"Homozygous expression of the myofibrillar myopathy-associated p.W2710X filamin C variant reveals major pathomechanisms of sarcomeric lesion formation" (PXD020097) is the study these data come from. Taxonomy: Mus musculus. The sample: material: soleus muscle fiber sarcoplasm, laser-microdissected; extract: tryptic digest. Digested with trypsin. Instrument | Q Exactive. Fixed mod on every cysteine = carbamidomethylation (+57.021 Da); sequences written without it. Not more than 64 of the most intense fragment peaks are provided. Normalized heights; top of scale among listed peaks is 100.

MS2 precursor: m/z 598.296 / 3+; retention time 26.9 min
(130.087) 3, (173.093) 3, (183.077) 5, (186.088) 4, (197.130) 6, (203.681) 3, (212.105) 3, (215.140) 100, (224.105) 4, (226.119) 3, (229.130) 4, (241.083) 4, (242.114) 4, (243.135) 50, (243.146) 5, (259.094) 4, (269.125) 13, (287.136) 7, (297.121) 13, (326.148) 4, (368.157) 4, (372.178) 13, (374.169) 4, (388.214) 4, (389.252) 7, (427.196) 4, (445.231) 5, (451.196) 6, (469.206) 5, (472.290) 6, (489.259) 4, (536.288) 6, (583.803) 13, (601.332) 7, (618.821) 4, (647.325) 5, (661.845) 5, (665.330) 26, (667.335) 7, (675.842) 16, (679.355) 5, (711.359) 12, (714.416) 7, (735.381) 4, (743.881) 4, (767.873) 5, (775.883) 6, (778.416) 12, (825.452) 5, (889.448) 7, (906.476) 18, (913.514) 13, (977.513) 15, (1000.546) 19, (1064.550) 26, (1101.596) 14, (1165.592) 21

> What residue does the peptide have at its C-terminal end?
Lysine, written K.

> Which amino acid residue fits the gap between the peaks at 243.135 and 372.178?
gap=129.043; residue=glutamate (E); residue mass=129.043

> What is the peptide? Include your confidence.
LEEAGGATSAQIEM[Oxidation]NKK
Probability: 99%

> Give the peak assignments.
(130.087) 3 y1-17, (173.093) 3 internal AT, (183.077) 5 unknown, (186.088) 4 internal AGG, (197.130) 6 unknown, (203.681) 3 unknown, (212.105) 3 unknown, (215.140) 100 a2, (224.105) 4 unknown, (226.119) 3 unknown, (229.130) 4 unknown, (241.083) 4 internal EE-18, (242.114) 4 unknown, (243.135) 50 b2, (243.146) 5 internal NK, (259.094) 4 internal EE, (269.125) 13 internal SAQ-18, (287.136) 7 internal SAQ, (297.121) 13 unknown, (326.148) 4 unknown, (368.157) 4 unknown, (372.178) 13 b3, (374.169) 4 unknown, (388.214) 4 unknown, (389.252) 7 y3, (427.196) 4 unknown, (445.231) 5 y7-17^2, (451.196) 6 unknown, (469.206) 5 unknown, (472.290) 6 y4-64, (489.259) 4 y8^2, (536.288) 6 y4, (583.803) 13 unknown, (601.332) 7 y5-64, (618.821) 4 y11^2, (647.325) 5 y12^2, (661.845) 5 unknown, (665.330) 26 y5, (667.335) 7 unknown, (675.842) 16 y13^2, (679.355) 5 y14-64^2, (711.359) 12 y14^2, (714.416) 7 y6-64, (735.381) 4 unknown, (743.881) 4 y15-64^2, (767.873) 5 unknown, (775.883) 6 y15^2, (778.416) 12 y6, (825.452) 5 unknown, (889.448) 7 y7-17, (906.476) 18 y7, (913.514) 13 y8-64, (977.513) 15 y8, (1000.546) 19 y9-64, (1064.550) 26 y9, (1101.596) 14 y10-64, (1165.592) 21 y10

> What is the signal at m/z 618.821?
m/z 618.821 is y11^2: the last 11 residues (ATSAQIEMNKK), charge 2+.

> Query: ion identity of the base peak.
The ion at m/z 215.140 is a2, corresponding to the first 2 residues (LE), charge 1+, minus CO.

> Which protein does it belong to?
Myosin-2 (Myh2, G3UW82), residues 1157 to 1173 (shared; other genes: 2).

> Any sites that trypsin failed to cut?
No cut occurred after K16, so the count is 1.